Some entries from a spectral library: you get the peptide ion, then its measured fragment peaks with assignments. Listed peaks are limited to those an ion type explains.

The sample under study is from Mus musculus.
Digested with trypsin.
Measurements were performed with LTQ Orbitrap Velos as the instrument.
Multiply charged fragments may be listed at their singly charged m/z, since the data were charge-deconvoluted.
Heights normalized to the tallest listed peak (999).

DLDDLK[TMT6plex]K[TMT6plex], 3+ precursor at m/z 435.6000
m/z 201.126: 999 [a2] | m/z 1076.684: 951 [y5] | m/z 961.657: 250 [y4] | m/z 846.628: 168 [y3]
m/z 229.121: 147 [b2] | m/z 733.543: 139 [y2] | m/z 376.280: 124 [y1] | m/z 230.173: 61 [whole tag]
m/z 1058.674: 41 [y5-H2O] | m/z 344.150: 35 [b3] | m/z 701.409: 27 [int. DDLK[TMT6plex]] | m/z 459.180: 21 [b4]
m/z 595.386: 11 [y6^2]
How sure: 0.99